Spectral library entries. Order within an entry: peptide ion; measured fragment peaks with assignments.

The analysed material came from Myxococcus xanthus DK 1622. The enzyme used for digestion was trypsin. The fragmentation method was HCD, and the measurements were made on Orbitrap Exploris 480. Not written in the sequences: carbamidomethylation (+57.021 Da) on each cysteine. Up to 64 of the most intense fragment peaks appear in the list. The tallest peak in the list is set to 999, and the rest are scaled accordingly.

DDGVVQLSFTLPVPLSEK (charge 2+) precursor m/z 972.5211
peak_mz=258.143 int=47 id=y2-18
peak_mz=272.123 int=92 id=internal-DGV
peak_mz=288.082 int=447 id=b3
peak_mz=323.132 int=44
peak_mz=341.145 int=90
peak_mz=359.154 int=347 id=a4
peak_mz=363.187 int=161 id=y3
peak_mz=387.150 int=643 id=b4
peak_mz=403.145 int=42
peak_mz=458.224 int=50 id=a5
peak_mz=468.211 int=36 id=b5-18
peak_mz=484.255 int=86
peak_mz=486.219 int=192 id=b5
peak_mz=502.209 int=54
peak_mz=515.209 int=43
peak_mz=540.792 int=57
peak_mz=555.305 int=49
peak_mz=573.323 int=999 id=y5
peak_mz=603.245 int=43
peak_mz=614.276 int=150 id=b6
peak_mz=635.310 int=42
peak_mz=652.339 int=51
peak_mz=672.382 int=42
peak_mz=673.334 int=340
peak_mz=682.339 int=39
peak_mz=699.360 int=57
peak_mz=709.344 int=53 id=b7-18
peak_mz=710.338 int=46 id=b7-17
peak_mz=720.902 int=39 id=y13-18^2
peak_mz=727.360 int=183 id=b7
peak_mz=745.874 int=43
peak_mz=769.445 int=823 id=y7
peak_mz=782.381 int=40
peak_mz=786.393 int=79 id=a8
peak_mz=796.377 int=41 id=b8-18
peak_mz=799.399 int=50
peak_mz=814.393 int=56 id=b8
peak_mz=829.378 int=62
peak_mz=830.361 int=40
peak_mz=850.417 int=40
peak_mz=882.529 int=225 id=y8
peak_mz=898.474 int=61
peak_mz=943.453 int=52 id=b9-18
peak_mz=965.462 int=57
peak_mz=967.494 int=47
peak_mz=968.490 int=53
peak_mz=983.577 int=311 id=y9
peak_mz=985.535 int=38
peak_mz=1044.495 int=51 id=b10-18
peak_mz=1062.500 int=44 id=b10
peak_mz=1063.525 int=37
peak_mz=1130.640 int=283 id=y10
peak_mz=1157.562 int=48
peak_mz=1199.652 int=50
peak_mz=1217.676 int=733 id=y11
peak_mz=1248.609 int=82
peak_mz=1330.756 int=380 id=y12
peak_mz=1345.664 int=249
peak_mz=1441.816 int=115
peak_mz=1442.790 int=94
peak_mz=1458.821 int=263 id=y13
peak_mz=1490.750 int=62
peak_mz=1557.882 int=145 id=y14
peak_mz=1558.889 int=186 id=y14 13C
Probability correct: 99%